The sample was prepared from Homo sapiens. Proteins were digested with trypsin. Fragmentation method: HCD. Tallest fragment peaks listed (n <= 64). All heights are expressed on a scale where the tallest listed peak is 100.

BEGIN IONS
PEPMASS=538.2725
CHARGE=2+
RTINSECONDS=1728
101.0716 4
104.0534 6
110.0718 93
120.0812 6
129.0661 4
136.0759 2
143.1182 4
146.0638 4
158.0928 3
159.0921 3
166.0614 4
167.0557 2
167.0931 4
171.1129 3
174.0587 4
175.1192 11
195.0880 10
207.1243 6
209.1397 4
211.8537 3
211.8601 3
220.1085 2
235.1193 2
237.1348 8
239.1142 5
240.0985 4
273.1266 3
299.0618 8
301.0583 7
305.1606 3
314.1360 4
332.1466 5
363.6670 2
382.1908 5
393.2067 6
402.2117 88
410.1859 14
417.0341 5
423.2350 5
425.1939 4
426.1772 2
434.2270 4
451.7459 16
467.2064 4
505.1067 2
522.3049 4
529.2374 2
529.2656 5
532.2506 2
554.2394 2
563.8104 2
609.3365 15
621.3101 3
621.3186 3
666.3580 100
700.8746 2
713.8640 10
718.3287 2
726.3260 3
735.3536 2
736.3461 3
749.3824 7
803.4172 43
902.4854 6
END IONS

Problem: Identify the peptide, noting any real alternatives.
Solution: [Acetyl]-MVHGSVTFR, 99%

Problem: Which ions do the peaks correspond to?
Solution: 104.0534 [imm(M)] | 110.0718 [imm(H)] | 120.0812 [imm(F)] | 146.0638 [a1] | 158.0928 [y1-NH3] | 167.0931 [internal-HG-CO] | 174.0587 [b1] | 175.1192 [y1] | 195.0880 [internal-HG] | 209.1397 [internal-VH-CO] | 237.1348 [internal-VH] | 273.1266 [b2] | 305.1606 [y2-NH3] | 382.1908 [a3] | 393.2067 [y7-H2O 2+] | 402.2117 [y7 2+] | 410.1859 [b3] | 423.2350 [y3] | 451.7459 [y8 2+] | 467.2064 [b4] | 522.3049 [y4] | 529.2656 [p-H2O 2+] | 554.2394 [b5] | 609.3365 [y5] | 666.3580 [y6] | 736.3461 [b7-H2O] | 803.4172 [y7] | 902.4854 [y8]

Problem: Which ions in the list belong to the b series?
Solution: b1, b2, b3, b4 and b5.

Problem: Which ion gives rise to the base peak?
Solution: The ion y6 gives the peak at m/z 666.3580; it corresponds to the last 6 residues (GSVTFR), charge 1+.